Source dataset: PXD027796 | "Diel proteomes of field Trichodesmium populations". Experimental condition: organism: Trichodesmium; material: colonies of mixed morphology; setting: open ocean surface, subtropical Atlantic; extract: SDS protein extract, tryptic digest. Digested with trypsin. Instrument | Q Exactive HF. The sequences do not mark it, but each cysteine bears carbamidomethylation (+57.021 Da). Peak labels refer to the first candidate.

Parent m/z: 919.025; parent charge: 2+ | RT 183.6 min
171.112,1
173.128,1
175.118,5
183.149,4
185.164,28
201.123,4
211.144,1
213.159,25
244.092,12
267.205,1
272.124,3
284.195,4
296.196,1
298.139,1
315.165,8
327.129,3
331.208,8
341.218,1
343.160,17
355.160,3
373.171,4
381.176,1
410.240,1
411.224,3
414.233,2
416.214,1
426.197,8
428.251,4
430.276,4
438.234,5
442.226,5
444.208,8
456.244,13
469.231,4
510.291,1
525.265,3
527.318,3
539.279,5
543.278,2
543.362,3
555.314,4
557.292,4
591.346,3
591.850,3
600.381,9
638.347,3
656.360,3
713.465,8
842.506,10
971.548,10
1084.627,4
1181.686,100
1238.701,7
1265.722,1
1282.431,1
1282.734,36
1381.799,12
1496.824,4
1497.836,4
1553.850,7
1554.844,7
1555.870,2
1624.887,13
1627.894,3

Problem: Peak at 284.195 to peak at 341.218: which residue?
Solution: Spacing 57.023 -> glycine (G), residue mass 57.021.

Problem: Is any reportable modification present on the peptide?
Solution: Nope.

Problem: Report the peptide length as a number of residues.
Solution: 18 residues in total.

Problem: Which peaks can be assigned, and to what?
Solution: y1 = 175.118 | y3 = 331.208 | y4 = 430.276 | y5 = 543.362 | y6 = 600.381 | y7 = 713.465 | y8 = 842.506 | y9 = 971.548 | y10 = 1084.627 | y11 = 1181.686 | y11^2 = 591.346 | y12 = 1282.734 | y13 = 1381.799 | y14 = 1496.824 | y15 = 1553.850 | y16 = 1624.887 | b2 = 213.159 | b3 = 284.195 | b4 = 341.218 | b5 = 456.244 | b6 = 555.314 | b7 = 656.360 | b5-18 = 438.234 | b7-18 = 638.347 | a2 = 185.164 | a5 = 428.251 | a6 = 527.318 | int. VA = 171.112 | int. VT-28 = 173.128 | int. PI-28 = 183.149 | int. VT = 201.123 | int. PI = 211.144 | int. AGD = 244.092 | int. GDV = 272.124 | int. VAGD = 343.160 | int. GDVT = 373.171 | int. PIEE = 469.231 | y11^2+i = 591.850 | y14+i = 1497.836 | y15+i = 1554.844

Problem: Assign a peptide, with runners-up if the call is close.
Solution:
* IVAGDVTPIEEIGLVGVR (high)

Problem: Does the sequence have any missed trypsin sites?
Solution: It has none.

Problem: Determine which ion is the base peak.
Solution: Peak at m/z 1181.686, assigned y11: the last 11 residues (PIEEIGLVGVR), charge 1+.

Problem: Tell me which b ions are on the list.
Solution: b2, b3, b4, b5, b6 and b7.